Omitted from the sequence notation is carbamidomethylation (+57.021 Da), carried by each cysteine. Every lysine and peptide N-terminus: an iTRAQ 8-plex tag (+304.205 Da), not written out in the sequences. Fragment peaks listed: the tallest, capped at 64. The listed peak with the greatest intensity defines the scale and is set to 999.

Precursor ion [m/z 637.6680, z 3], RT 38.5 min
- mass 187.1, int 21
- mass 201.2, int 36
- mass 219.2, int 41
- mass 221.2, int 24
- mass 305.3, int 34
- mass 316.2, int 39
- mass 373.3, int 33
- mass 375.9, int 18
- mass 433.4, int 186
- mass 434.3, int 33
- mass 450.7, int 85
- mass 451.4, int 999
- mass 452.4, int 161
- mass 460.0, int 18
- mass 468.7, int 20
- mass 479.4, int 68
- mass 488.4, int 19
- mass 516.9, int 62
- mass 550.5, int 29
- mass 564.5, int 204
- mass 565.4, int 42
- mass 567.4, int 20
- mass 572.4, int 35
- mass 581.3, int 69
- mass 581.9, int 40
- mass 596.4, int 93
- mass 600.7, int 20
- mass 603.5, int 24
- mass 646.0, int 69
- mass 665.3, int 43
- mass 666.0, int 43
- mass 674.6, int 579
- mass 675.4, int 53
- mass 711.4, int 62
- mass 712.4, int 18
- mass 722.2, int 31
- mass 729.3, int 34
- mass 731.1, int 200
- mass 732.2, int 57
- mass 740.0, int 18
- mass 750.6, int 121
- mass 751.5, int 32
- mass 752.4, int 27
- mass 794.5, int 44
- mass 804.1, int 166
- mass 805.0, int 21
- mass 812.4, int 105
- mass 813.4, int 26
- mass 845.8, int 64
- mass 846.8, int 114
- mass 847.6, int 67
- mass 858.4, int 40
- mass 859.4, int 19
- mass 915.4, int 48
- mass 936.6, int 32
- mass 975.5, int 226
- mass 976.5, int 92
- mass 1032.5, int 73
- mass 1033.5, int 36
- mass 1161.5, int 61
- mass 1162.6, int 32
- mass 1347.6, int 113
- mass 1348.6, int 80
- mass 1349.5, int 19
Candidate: QYDTYGEEGLK (confidence 99%)
Modified residues: only the fixed ones | Elemental formula: C71[13C]14H131N19[15N]2O28 | Theoretical neutral mass: 1909.9883 Da | Intensity explained: 76% | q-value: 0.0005 | Protein match: DnaJ homolog subfamily B member 11 (Dnajb11, Q6TUG0) | Observed mass: 1909.982 Da | Order taken from the database: none
Fragment annotation:
* 451.4 = y(1)
* 564.5 = y(2)
* 750.6 = y(4)
* 936.6 = y(6)
* 468.7 = y(6)++
* 550.5 = y(7)++
* 433.4 = b(1)
* 596.4 = b(2)
* 711.4 = b(3)
* 812.4 = b(4)
* 975.5 = b(5)
* 1032.5 = b(6)
* 516.9 = b(6)++
* 1161.5 = b(7)
* 581.3 = b(7)++
* 646.0 = b(8)++
* 1347.6 = b(9)
* 674.6 = b(9)++
* 603.5 = y(3)-H2O
* 794.5 = b(4)-H2O
* 479.4 = b(5)-H2O++
* 572.4 = b(7)-H2O++
* 665.3 = b(9)-H2O++
* 731.1 = b(10)++ or y(10)-H2O++
* 452.4 = y(1) isotope
* 565.4 = y(2) isotope
* 712.4 = b(3) isotope
* 751.5 = y(4) isotope
* 813.4 = b(4) isotope
* 976.5 = b(5) isotope
* 1033.5 = b(6) isotope
* 1162.6 = b(7) isotope
* 1348.6 = b(9) isotope

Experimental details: The sample material stems from Rattus rattus. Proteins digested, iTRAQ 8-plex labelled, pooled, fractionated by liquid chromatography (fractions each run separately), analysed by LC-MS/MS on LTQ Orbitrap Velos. Conditions of this sample: material: INS-1E insulinoma cells; strain: INS-1E. The digestion used trypsin. Tandem mass spectra were obtained on LTQ Orbitrap Velos by means of CID fragmentation. Fragment tolerance: 0.5 m/z.